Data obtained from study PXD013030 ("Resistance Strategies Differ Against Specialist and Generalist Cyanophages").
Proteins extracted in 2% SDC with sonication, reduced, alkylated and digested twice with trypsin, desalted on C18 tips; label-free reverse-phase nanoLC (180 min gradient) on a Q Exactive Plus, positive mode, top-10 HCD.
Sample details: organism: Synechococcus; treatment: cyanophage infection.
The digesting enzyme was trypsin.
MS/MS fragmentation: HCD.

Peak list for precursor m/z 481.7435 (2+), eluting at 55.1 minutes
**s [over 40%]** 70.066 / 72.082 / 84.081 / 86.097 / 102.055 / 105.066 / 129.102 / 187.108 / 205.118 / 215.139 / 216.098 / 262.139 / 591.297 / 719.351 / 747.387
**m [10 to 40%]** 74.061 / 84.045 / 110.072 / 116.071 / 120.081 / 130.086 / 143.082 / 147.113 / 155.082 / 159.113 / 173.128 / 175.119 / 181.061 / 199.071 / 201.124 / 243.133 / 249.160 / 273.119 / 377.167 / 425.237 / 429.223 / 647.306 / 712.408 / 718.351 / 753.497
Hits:
1. SQGVTIDDK [near certain, 99%]
Modified residues: none | Formula: C39H67N11O17 | Precursor mass error: +0.8 ppm | Share of listed intensity explained: 47%
Identified fragments: 72.082 (Imm-V), 74.061 (Imm-T), 84.045 (Imm-Q-17), 84.081 (Imm-K-17), 86.097 (Imm-L/I), 129.102 (y1-18), 130.086 (y1-17), 147.113 (y1), 199.071 (b2-17), 216.098 (b2), 262.139 (y2), 273.119 (b3), 377.167 (y3), 429.223 (y8-18(2+)), 591.297 (y5), 747.387 (y7)